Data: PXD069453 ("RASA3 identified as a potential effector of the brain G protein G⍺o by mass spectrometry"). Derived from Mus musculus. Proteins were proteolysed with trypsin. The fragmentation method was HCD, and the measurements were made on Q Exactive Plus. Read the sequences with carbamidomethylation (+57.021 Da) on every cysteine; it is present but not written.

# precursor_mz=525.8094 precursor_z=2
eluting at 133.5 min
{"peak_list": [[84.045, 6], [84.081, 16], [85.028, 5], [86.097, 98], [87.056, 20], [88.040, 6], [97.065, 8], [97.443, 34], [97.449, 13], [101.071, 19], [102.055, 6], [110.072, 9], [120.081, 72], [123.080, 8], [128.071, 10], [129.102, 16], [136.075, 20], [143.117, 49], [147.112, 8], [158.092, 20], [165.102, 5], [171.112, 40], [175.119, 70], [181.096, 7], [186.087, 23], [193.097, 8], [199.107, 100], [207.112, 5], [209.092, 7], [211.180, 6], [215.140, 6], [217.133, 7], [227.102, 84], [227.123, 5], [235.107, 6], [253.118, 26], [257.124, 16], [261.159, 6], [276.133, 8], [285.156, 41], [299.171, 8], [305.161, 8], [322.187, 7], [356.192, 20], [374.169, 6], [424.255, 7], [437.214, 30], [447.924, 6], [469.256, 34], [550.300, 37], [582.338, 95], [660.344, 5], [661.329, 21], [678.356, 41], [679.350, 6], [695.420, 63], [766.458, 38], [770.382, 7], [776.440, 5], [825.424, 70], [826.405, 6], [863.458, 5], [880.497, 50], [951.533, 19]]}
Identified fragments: 175.119 -> y1, 322.187 -> y2, 469.256 -> y3, 582.338 -> y4, 695.420 -> y5, 766.458 -> y6, 880.497 -> y7, 951.533 -> y8, 171.112 -> b2, 285.156 -> b3, 356.192 -> b4, 158.092 -> y1-17, 305.161 -> y2-17, 143.117 -> a2, 186.087 -> internal AN, 257.124 -> internal ANA, 261.159 -> internal LF, 299.171 -> internal NAI, 86.097 -> imm L/I, 87.056 -> imm N, 120.081 -> imm F
Ranked matches:
#1 VANAILFFR (confidence 0.99)
Mods: none
Formula: C51H79N13O11
Explained intensity: 53%
Bond coverage: 8 of 8
Taxon: Mus musculus
Measured neutral mass: 1049.604 Da